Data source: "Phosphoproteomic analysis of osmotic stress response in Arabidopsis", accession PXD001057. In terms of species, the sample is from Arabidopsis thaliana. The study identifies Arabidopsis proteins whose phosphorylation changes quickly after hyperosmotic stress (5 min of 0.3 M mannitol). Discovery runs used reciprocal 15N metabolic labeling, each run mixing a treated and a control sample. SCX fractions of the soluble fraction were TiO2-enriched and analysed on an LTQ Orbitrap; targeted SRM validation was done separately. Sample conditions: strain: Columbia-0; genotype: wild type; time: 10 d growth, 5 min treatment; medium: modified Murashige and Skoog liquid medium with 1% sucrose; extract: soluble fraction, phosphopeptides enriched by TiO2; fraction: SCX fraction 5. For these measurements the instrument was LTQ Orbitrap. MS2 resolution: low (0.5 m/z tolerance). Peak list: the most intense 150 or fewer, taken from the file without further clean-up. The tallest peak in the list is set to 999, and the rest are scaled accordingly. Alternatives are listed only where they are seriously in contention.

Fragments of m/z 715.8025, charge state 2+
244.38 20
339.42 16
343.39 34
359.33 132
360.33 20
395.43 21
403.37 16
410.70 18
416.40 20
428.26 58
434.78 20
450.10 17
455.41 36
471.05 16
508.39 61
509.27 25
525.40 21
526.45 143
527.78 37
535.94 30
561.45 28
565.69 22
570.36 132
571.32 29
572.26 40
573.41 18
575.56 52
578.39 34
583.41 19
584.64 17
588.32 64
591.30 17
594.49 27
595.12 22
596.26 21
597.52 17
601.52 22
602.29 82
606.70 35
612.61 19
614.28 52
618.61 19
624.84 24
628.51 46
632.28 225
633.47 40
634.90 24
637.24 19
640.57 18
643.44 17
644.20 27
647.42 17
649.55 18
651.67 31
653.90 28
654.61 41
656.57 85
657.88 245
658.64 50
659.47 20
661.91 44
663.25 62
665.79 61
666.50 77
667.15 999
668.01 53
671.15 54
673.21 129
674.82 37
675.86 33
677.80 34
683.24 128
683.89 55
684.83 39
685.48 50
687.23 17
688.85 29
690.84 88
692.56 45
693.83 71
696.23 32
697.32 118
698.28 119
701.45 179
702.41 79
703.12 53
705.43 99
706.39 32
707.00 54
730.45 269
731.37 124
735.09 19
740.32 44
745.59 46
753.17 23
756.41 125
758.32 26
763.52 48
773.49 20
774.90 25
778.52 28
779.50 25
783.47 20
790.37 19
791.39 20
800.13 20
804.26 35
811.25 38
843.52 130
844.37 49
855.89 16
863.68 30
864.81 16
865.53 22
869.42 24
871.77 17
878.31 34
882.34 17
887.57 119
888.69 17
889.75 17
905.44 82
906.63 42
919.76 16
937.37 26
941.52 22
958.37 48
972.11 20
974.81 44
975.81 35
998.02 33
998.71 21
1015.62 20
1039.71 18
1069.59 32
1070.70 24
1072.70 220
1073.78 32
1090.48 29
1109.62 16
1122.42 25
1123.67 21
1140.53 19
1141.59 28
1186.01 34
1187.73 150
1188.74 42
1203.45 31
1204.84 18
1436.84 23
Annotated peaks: 359.33 is b4 or y3; 428.26 is y4-H3PO4; 455.41 is b6-H2O; 526.45 is y4; 570.36 is b7-H2O; 571.32 is b7-H2O 13C; 575.56 is y5-H3PO4; 588.32 is b7; 632.28 is y6-H3PO4; 633.47 is y6-H3PO4 13C; 667.15 is precursor-H3PO4^2; 701.45 is b8; 702.41 is b8 13C; 730.45 is y6; 731.37 is y6 13C; 745.59 is y7-H3PO4; 843.52 is y7; 844.37 is y7 13C; 887.57 is b10-H2O; 888.69 is b10-H2O 13C; 905.44 is b10; 906.63 is b10 13C; 941.52 is y8-NH3; 1072.70 is y10 or b11; 1187.73 is y11
Peptide call: SGVDGGDIGFS(ph)PSR 90%; or SGVDGGDIGFSPS(ph)R 10%
These differ only in where the modification sits.
Calculated monoisotopic mass: 1429.5875 Da
Mass error: +2.1 ppm
Bonds covered: 4 of 13
Precursor neutral mass: 1429.590 Da